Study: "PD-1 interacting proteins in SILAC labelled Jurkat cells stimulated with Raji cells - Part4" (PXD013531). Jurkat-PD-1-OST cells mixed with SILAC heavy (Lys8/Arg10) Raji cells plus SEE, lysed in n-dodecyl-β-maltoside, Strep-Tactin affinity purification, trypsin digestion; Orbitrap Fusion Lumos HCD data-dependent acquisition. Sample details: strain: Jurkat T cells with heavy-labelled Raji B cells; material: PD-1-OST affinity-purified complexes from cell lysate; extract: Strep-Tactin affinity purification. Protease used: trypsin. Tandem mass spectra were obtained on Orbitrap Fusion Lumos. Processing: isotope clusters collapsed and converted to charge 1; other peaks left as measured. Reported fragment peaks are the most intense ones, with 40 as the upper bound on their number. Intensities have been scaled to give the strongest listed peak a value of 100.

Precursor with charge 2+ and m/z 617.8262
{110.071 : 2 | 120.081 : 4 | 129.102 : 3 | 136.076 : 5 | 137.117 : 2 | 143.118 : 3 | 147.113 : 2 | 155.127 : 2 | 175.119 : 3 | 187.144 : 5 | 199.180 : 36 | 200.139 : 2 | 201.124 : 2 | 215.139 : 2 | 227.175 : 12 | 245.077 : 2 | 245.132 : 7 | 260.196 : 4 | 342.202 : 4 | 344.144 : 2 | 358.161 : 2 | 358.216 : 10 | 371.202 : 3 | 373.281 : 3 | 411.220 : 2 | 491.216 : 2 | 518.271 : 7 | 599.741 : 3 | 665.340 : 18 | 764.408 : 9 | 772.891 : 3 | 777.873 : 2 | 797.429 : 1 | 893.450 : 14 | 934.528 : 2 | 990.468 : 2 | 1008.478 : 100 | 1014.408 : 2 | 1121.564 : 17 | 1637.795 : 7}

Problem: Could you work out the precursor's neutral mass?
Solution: 1233.638 Da, where the mass equals 2 times (m/z − 1.00728).

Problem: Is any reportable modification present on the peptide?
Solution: Yes. To report: a heavy SILAC label on K10.

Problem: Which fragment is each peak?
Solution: y1 at 155.13, y3 at 371.20, y4 at 518.27, y5 at 665.34, y6 at 764.41, y7 at 893.45, y8 at 1008.48, y9 at 1121.56, b2 at 227.18, b3 at 342.20, y1-H2O at 137.12, y8-H2O at 990.47, a2 at 199.18, internal DE at 245.08, internal DEV at 344.14, internal LDE at 358.16, internal DEVF at 491.22, imm. F at 120.08

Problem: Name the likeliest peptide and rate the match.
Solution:
1. LLDEVFFSEK(+8) | 0.99

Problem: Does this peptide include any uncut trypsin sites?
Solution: Zero missed sites.

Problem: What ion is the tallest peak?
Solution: The ion y8 accounts for m/z 1008.478: the last 8 residues (DEVFFSEK), charge 1+.